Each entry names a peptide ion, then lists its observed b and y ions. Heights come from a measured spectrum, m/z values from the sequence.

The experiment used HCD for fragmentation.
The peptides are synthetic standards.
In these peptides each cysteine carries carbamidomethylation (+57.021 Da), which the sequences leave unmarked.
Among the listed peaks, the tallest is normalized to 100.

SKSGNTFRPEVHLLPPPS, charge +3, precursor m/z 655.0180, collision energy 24
> 106.050;1 [y1]
> 203.103;8 [y2]
> 216.134;2 [b2]
> 300.155;15 [y3]
> 303.166;1 [b3]
> 397.208;69 [y4]
> 510.292;1 [y5]
> 552.775;1 [b10^2]
> 602.309;1 [b11^2]
> 670.839;7 [b12^2]
> 727.381;19 [b13^2]
> 783.923;100 [b14^2]
> 830.944;1 [y15^2]
> 832.449;9 [b15^2]
> 874.460;4 [y16^2]
> 878.448;1 [b8]
> 880.976;4 [b16^2]
> 1104.543;1 [b10]
> 1203.612;1 [b11]

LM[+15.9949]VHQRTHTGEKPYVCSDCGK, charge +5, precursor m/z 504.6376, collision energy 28
> 147.113;9 [y1]
> 204.134;12 [y2]
> 261.127;25 [b2]
> 363.631;16 [y6^2]
> 364.165;52 [y3]
> 374.194;6 [b9^3]
> 413.165;8 [y7^2]
> 478.914;10 [b12^3]
> 497.254;8 [b4]
> 500.887;9 [y13^3]
> 510.264;25 [b8^2]
> 511.265;10 [b13^3]
> 565.619;20 [b14^3]
> 566.224;90 [y5]
> 589.298;46 [b10^2]
> 598.642;40 [b15^3]
> 651.986;10 [b16^3]
> 653.820;11 [b11^2]
> 674.976;20 [y17^3]
> 700.303;27 [y12^2]
> 717.867;15 [b12^2]
> 720.662;9 [y18^3]
> 726.255;100 [y6]
> 825.323;10 [y7]

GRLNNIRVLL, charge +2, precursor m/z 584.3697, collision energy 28
> 132.102;15 [y1]
> 214.130;35 [b2]
> 245.186;51 [y2]
> 327.214;14 [b3]
> 412.746;100 [b7^2]
> 462.280;22 [b8^2]
> 500.355;20 [y4]
> 518.822;93 [b9^2]
> 555.300;15 [b5]
> 613.440;21 [y5]
> 668.384;19 [b6]
> 727.482;20 [y6]
> 841.525;48 [y7]
> 954.609;83 [y8]

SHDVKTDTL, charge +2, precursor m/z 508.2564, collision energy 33
> 132.102;9 [y1]
> 225.098;100 [b2]
> 233.150;24 [y2]
> 334.672;4 [b6^2]
> 340.125;33 [b3]
> 392.185;13 [b7^2]
> 439.194;21 [b4]
> 442.709;9 [b8^2]
> 449.224;2 [y4]
> 464.740;33 [y8^2]
> 567.289;4 [b5]
> 577.319;18 [y5]
> 668.336;7 [b6]
> 676.388;14 [y6]
> 783.363;12 [b7]
> 791.415;39 [y7]
> 884.411;2 [b8]

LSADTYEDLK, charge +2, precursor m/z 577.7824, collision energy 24
> 147.113;8 [y1]
> 201.123;62 [b2]
> 260.197;17 [y2]
> 272.160;3 [b3]
> 334.169;1 [y5^2]
> 375.224;5 [y3]
> 384.692;1 [y6^2]
> 387.187;11 [b4]
> 442.206;1 [y7^2]
> 477.724;3 [y8^2]
> 488.235;4 [b5]
> 504.266;7 [y4]
> 521.240;6 [y9^2]
> 651.298;1 [b6]
> 667.330;17 [y5]
> 768.377;23 [y6]
> 780.341;1 [b7]
> 883.404;40 [y7]
> 895.368;6 [b8]
> 954.441;100 [y8]
> 1008.452;1 [b9]
> 1041.474;68 [y9]

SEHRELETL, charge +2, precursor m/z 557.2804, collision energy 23
> 132.102;11 [y1]
> 233.150;43 [y2]
> 441.209;46 [b7^2]
> 449.243;32 [y7^2]
> 491.733;100 [b8^2]
> 752.369;17 [b6]
> 881.411;47 [b7]

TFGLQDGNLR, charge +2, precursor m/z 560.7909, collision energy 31
> 175.119;15 [y1]
> 249.123;41 [b2]
> 288.203;5 [y2]
> 306.145;42 [b3]
> 351.680;5 [y6^2]
> 419.229;12 [b4]
> 436.733;7 [y8^2]
> 459.267;18 [y4]
> 510.267;16 [y9^2]
> 547.287;14 [b5]
> 574.294;34 [y5]
> 702.353;58 [y6]
> 815.437;12 [y7]
> 872.458;100 [y8]